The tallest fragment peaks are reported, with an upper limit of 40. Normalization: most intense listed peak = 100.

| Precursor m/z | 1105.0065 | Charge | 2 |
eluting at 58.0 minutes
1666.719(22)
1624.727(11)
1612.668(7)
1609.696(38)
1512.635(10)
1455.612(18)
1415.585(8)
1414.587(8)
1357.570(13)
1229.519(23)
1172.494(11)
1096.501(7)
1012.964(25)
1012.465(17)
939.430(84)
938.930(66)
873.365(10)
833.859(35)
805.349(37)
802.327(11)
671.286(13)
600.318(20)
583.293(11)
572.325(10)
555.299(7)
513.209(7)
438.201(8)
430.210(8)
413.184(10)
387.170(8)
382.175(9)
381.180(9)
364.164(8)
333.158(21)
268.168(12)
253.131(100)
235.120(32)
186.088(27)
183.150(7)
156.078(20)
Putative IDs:
1. ANFPLGPGPEGPMAAMSAMEPH: 0.99
PTMs: none
Chemical formula: C96H145N25O29S3
Mass error: +8.2 ppm
Share of listed intensity explained: 90%
Backbone bonds with an ion: 15 of 21
From protein: Single-stranded DNA-binding protein 4 (SSBP4, Q9BWG4)
Order taken from the database: A1-N2, P9-E10, P12-A14, S17-M19
Assigned peaks: y1 (156.078); y2 (253.131); y3 (382.175); y6 (671.286); y7 (802.327); y8 (873.365); y11 (1172.494); y12 (1229.519); y14 (1455.612); y15 (1512.635); y16 (1609.696); y16^2+ (805.349); y17 (1666.719); y17^2+ (833.859); y19^2+ (938.930); y20^2+ (1012.465); b2 (186.088); b3 (333.158); b4 (430.210); b6 (600.318); y2-H2O (235.120); y3-H2O (364.164); b4-NH3 (413.184); b6-NH3 (583.293); a6 (572.325); internal-PLG (268.168); internal-PGPE (381.180); internal-PGPEG (438.201); y19^2+ iso1 (939.430); y20^2+ iso1 (1012.964)

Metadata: The sample derives from Homo sapiens. Precursor fragmentation: HCD.